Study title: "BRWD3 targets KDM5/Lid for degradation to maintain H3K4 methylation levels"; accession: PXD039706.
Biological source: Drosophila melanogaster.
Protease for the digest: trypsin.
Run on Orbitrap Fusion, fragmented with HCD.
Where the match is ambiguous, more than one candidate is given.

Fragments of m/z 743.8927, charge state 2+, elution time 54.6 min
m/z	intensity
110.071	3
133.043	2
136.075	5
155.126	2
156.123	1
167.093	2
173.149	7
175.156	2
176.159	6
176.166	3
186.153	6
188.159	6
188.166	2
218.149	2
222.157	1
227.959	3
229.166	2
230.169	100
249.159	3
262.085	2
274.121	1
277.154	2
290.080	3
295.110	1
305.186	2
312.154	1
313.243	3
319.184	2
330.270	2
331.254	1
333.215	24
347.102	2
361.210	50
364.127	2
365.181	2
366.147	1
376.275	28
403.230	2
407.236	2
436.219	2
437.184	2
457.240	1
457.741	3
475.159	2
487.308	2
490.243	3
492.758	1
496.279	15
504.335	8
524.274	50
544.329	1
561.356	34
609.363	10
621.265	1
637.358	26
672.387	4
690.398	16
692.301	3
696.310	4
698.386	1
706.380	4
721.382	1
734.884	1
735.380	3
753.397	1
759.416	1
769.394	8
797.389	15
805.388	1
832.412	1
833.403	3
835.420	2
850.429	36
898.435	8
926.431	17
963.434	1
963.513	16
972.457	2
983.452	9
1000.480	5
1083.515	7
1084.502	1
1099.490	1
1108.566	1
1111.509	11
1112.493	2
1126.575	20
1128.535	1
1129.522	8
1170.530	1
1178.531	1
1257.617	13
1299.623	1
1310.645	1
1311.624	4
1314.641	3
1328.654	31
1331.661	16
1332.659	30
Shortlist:
- [TMT6plex]-MYIC[Carbamidomethyl]EGQK[TMT6plex] 0.99
Elemental formula: C59[13C]8H109N13[15N]2O18S2; Monoisotopic mass: 1485.7726 Da; Share of listed intensity explained: 71%; Observed mass: 1485.771 Da; Residues whose order the peaks leave open: none
What each peak is:
m/z 133.043: immonium C(cam)
m/z 136.075: immonium Y
m/z 230.169: tag ion
m/z 249.159: int YI-CO
m/z 262.085: int C[Carbamidomethyl]E-CO
m/z 274.121: int IC[Carbamidomethyl]
m/z 277.154: int YI
m/z 290.080: int C[Carbamidomethyl]E
m/z 333.215: a1
m/z 347.102: int C[Carbamidomethyl]EG
m/z 361.210: b1
m/z 376.275: y1
m/z 437.184: int YIC[Carbamidomethyl]
m/z 475.159: int C[Carbamidomethyl]EGQ
m/z 487.308: y2-NH3
m/z 496.279: a2
m/z 504.335: y2
m/z 524.274: b2
m/z 544.329: y3-NH3
m/z 561.356: y3
m/z 609.363: a3
m/z 637.358: b3
m/z 672.387: y4-H2O
m/z 690.398: y4
m/z 734.884: precursor-H2O++
m/z 735.380: precursor-NH3++
m/z 769.394: a4
m/z 797.389: b4
m/z 832.412: y5-H2O
m/z 833.403: y5-NH3
m/z 850.429: y5
m/z 898.435: a5
m/z 926.431: b5
m/z 963.513: y6
m/z 983.452: b6
m/z 1083.515: a7
m/z 1108.566: y7-H2O
m/z 1111.509: b7
m/z 1126.575: y7